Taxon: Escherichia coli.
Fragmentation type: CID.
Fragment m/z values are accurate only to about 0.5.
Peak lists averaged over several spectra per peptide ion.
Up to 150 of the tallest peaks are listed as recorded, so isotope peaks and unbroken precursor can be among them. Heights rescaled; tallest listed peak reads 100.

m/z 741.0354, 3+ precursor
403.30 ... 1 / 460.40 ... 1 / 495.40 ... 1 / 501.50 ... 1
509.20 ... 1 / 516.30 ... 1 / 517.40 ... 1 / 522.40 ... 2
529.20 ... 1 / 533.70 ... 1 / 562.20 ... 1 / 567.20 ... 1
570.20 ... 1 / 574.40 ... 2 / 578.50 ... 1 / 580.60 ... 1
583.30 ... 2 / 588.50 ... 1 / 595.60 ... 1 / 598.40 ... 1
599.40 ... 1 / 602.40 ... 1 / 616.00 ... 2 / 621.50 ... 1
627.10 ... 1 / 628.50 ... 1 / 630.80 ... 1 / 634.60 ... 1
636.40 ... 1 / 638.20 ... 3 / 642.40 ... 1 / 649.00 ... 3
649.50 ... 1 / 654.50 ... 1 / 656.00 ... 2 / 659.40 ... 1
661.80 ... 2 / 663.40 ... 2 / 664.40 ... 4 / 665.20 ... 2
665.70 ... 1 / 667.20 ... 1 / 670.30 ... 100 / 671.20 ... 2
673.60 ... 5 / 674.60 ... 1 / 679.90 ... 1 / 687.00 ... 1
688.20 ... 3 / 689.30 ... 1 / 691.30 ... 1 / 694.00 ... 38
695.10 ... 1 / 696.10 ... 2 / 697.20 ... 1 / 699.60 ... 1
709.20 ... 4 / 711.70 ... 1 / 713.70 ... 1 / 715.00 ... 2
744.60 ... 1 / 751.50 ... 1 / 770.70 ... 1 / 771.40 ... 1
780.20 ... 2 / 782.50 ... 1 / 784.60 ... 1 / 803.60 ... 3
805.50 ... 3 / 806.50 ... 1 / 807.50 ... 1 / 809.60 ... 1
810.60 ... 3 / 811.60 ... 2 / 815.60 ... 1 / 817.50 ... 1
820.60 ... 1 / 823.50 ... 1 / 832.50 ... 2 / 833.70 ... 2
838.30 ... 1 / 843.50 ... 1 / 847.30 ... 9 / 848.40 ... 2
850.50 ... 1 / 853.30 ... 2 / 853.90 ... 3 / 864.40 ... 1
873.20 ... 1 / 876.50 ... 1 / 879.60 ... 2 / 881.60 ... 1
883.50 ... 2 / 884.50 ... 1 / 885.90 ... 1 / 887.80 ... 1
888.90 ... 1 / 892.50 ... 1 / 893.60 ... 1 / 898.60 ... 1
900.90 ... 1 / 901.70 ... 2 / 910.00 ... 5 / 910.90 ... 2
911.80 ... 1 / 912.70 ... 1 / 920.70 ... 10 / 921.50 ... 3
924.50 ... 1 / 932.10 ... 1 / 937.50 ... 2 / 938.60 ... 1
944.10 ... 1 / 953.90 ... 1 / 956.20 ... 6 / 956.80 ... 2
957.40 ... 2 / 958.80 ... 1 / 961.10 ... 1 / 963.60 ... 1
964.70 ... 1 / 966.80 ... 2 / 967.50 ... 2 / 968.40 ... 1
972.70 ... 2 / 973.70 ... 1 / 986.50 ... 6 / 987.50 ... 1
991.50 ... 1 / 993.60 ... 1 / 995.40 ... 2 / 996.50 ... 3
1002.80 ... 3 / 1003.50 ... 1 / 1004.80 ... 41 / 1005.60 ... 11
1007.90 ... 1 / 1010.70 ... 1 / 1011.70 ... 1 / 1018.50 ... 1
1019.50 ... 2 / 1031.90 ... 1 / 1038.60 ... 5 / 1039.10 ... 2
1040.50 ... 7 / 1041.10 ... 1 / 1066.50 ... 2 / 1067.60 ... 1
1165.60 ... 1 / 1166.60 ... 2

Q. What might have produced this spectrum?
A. AAAPAFSEESIRDAAAM(ox)INAAK
Match probability: 0.99

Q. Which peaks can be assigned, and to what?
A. 616.00 = b12^2+, 670.30 = y19^3+, 673.60 = b13^2+, 694.00 = y20^3+, 803.60 = y15^2+, 805.50 = y8, 806.50 = y8 isotope, 847.30 = y16^2+, 910.00 = b18^2+, 920.70 = y17^2+, 956.20 = y18^2+, 1004.80 = y19^2+